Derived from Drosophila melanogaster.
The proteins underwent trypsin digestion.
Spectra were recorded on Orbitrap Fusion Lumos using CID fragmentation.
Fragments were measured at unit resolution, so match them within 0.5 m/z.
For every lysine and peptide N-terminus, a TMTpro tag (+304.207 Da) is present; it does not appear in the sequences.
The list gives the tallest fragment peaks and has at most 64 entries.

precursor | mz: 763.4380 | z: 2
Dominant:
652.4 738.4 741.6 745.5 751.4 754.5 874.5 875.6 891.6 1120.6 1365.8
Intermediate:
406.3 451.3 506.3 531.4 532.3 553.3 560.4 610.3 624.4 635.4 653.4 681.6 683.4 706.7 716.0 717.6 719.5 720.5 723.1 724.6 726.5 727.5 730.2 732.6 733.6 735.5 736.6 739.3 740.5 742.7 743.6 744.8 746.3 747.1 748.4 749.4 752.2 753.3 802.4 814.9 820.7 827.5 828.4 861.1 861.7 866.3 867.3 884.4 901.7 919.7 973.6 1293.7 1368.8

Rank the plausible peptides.
TFVPAAPVYTR
Conf.: 98%
Also possible: none

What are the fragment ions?
ion	m/z
precursor-H2O++	754.5
y8+	874.5
b3+	652.4
y8+ isotope	875.6
y10+	1120.6
b6+	891.6
y5+	635.4
b2+	553.3
b1+	406.3
y9+	973.6
b3+ isotope	653.4
a3+	624.4

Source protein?
Cuticular protein 31A (Cpr31A, Q8IPD5), residues 64 to 74.

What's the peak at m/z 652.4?
Peak m/z 652.4 -> b3+: the first 3 residues (TFV), charge 1+.